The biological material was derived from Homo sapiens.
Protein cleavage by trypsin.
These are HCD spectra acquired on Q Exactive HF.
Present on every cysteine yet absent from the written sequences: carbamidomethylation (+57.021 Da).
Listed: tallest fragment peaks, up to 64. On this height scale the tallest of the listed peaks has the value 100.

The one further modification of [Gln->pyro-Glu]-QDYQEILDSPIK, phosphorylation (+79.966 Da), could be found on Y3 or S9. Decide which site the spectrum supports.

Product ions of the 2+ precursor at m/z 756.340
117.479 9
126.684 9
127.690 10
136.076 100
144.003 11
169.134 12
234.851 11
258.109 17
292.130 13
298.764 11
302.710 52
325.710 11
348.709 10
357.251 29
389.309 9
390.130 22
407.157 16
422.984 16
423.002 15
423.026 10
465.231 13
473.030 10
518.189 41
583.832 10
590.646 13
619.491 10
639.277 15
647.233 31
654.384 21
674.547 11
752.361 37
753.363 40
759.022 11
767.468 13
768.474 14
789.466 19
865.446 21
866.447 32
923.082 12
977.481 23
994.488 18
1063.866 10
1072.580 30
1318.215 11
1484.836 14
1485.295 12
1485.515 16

S9 fits b(4) at 518.189, b(5) at 647.233 and y(6) at 752.361; the alternative, Y3, fails to. The location is S9: [Gln->pyro-Glu]-QDYQEILDS[Phospho]PIK.

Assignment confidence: almost certain, 99%
Ions assigned: {"136.076": "imm(Y)", "357.251": "y(3)", "390.130": "b(3)", "407.157": "int. DYQ", "518.189": "b(4)", "639.277": "y(5)", "647.233": "b(5)", "654.384": "y(6)-H3PO4", "752.361": "y(6)", "767.468": "y(7)-H3PO4", "865.446": "y(7)", "994.488": "y(8)"}